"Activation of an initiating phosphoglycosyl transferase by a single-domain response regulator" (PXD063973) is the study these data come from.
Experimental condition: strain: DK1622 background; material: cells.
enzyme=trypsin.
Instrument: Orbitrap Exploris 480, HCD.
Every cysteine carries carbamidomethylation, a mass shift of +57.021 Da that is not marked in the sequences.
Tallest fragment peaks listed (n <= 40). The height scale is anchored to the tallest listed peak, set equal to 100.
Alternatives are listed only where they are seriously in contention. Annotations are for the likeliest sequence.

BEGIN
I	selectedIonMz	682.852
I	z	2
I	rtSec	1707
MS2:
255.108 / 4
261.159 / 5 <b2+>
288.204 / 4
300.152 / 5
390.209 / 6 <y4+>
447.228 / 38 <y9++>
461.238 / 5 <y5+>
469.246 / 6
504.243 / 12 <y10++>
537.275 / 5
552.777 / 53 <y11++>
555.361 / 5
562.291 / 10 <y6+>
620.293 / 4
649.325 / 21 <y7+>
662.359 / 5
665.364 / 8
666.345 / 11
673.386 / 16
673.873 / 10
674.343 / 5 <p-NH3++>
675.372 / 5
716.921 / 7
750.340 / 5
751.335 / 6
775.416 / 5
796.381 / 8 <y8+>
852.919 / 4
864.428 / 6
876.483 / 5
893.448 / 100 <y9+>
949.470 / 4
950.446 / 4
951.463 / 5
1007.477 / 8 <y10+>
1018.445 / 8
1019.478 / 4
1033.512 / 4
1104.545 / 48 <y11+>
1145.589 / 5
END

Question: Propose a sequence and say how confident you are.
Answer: FIPNPFSTASGAR - 99%